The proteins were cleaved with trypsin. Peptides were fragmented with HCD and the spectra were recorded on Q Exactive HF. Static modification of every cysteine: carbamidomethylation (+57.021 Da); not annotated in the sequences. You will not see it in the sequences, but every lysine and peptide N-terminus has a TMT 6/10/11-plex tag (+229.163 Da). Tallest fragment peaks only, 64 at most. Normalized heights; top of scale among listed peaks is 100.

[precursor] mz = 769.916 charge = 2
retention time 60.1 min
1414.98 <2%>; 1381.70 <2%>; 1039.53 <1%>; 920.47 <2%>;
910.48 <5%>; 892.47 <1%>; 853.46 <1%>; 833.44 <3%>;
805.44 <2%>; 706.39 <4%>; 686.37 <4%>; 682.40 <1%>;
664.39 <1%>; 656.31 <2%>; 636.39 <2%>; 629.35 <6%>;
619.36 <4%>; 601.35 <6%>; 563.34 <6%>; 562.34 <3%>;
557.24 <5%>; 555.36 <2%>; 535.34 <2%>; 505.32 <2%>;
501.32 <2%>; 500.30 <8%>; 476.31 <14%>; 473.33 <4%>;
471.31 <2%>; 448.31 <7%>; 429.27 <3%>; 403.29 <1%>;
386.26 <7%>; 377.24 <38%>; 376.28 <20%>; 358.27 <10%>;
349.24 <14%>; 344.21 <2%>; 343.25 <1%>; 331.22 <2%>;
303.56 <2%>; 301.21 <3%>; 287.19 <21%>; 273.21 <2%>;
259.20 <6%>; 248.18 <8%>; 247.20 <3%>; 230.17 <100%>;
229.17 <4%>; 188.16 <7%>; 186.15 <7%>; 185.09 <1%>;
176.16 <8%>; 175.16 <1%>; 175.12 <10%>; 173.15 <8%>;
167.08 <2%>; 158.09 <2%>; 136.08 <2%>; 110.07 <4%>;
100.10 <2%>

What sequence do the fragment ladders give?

The precursor at m/z 769.916, charge 2+, has a neutral mass of 1537.817 Da.

Reading from the C-terminal end, the y series starts at water plus a proton (19.018):
y1 376.28: +357.26 = K(+229.16)
y2 505.32: +129.04 = E
y3 562.34: +57.02 = G
y4 619.36: +57.02 = G
y5 706.39: +87.03 = S
y6 853.46: +147.07 = F
y7 910.48: +57.02 = G
y8 1039.53: +129.05 = E
Whole peptide (MH+) minus the last y ion: 499.29 = perhaps N + R, after taking off the terminal +229.16 (order unknown)

In the b series, reading runs from the N-terminus and begins at a proton (1.007):
b1 287.19: +286.18 = G with the terminal +229.16
b2 386.26: +99.07 = V
b3 500.30: +114.04 = N
b4 629.35: +129.05 = E
b5 686.37: +57.02 = G
b6 833.44: +147.07 = F
b7 920.47: +87.03 = S

The match is the peptide GVNEGFSGGEK. Its calculated mass is 1537.814 Da.

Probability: 99%
Fragment assignments:
| m/z | ion |
|---|---|
| 376.28 | y1 +K |
| 505.32 | y2 +E |
| 562.34 | y3 +G |
| 619.36 | y4 +G |
| 706.39 | y5 +S |
| 853.46 | y6 +F |
| 910.48 | y7 +G |
| 1039.53 | y8 +E |
| 287.19 | b1 +G |
| 386.26 | b2 +V |
| 500.30 | b3 +N |
| 629.35 | b4 +E |
| 686.37 | b5 +G |
| 833.44 | b6 +F |
| 920.47 | b7 +S |
| 601.35 | y4-H2O |
| 892.47 | y7-H2O |
| 259.20 | a1 |
| 358.27 | a2 |
| 805.44 | a6 |
| 230.17 | tag ion |